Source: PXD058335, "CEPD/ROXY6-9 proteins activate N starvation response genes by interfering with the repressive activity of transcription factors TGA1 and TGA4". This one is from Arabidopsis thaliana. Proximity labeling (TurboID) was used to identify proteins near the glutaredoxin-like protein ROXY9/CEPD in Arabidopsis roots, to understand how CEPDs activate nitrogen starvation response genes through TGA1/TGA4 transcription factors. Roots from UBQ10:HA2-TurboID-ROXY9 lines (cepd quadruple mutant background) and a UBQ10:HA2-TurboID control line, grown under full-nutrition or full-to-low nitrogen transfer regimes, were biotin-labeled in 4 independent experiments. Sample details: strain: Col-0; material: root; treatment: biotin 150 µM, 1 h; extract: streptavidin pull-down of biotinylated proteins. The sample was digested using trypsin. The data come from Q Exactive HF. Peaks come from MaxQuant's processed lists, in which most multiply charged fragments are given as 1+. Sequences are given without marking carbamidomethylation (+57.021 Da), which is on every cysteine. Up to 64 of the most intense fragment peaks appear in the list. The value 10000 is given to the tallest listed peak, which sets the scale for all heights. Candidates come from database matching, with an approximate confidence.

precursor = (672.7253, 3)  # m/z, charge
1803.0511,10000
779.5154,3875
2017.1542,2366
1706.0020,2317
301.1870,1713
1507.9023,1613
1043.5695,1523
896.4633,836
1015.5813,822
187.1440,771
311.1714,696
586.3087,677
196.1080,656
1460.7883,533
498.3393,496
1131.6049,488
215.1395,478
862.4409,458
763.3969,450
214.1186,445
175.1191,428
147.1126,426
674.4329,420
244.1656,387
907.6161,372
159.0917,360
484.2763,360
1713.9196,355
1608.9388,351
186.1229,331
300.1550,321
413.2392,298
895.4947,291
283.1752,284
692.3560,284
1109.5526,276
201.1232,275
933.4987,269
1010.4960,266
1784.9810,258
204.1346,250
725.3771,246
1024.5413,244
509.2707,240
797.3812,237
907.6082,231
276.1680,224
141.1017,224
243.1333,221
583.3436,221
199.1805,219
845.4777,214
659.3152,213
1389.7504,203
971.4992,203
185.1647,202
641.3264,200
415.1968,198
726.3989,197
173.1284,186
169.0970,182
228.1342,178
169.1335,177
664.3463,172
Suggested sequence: [Formyl]-GKPPTPFEQVKPALPILR
Chance of being right: 85%
Next best: none
Modifications: formylation on the N-terminus | Molecular formula: C95H154N24O24 | Theoretical neutral mass: 2015.1568 Da | Explained intensity: 54% | Backbone bonds with an ion: 9 of 17 | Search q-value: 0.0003 | Observed mass: 2015.154 Da | Residues the ladder does not order: G1-K2, P6-Q9, P12-L14, P15-L17
What each peak is:
mz,ion
175.1191,y1
498.3393,y4
779.5154,y7
907.6082,y8
1507.9023,y13
1608.9388,y14
1706.0020,y15
1803.0511,y16
214.1186,b2
311.1714,b3
509.2707,b5
1010.4960,b9
1109.5526,b10
196.1080,b2-18
186.1229,a2
283.1752,a3
141.1017,PA-28 internal
169.0970,PA internal
228.1342,QV internal